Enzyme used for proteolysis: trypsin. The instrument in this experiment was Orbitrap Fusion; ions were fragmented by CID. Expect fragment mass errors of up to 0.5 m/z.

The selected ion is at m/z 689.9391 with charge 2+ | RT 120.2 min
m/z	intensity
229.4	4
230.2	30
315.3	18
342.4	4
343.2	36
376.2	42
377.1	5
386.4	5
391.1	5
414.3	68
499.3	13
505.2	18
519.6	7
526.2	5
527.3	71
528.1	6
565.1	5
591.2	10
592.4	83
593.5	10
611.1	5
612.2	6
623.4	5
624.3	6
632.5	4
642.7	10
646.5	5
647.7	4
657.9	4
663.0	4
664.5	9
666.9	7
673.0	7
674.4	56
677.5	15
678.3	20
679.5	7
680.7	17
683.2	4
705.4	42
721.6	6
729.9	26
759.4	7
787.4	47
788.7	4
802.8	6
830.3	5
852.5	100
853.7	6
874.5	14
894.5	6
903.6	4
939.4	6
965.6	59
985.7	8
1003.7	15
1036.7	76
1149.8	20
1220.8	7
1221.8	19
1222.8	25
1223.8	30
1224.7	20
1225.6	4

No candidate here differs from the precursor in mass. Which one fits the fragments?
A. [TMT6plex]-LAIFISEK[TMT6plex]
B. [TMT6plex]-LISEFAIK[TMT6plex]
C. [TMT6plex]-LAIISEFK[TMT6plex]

The answer is [TMT6plex]-LAIFISEK[TMT6plex], option A.

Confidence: confident, 99%
Ions assigned: [(376.2, "y1"), (505.2, "y2"), (592.4, "y3"), (705.4, "y4"), (852.5, "y5"), (965.6, "y6"), (1036.7, "y7"), (343.2, "b1"), (414.3, "b2"), (527.3, "b3"), (674.4, "b4"), (787.4, "b5"), (874.5, "b6"), (1003.7, "b7"), (985.7, "b7-H2O"), (315.3, "a1"), (386.4, "a2"), (499.3, "a3"), (680.7, "parent-H2O++"), (377.1, "y1 iso1"), (528.1, "b3 iso1"), (593.5, "y3 iso1")]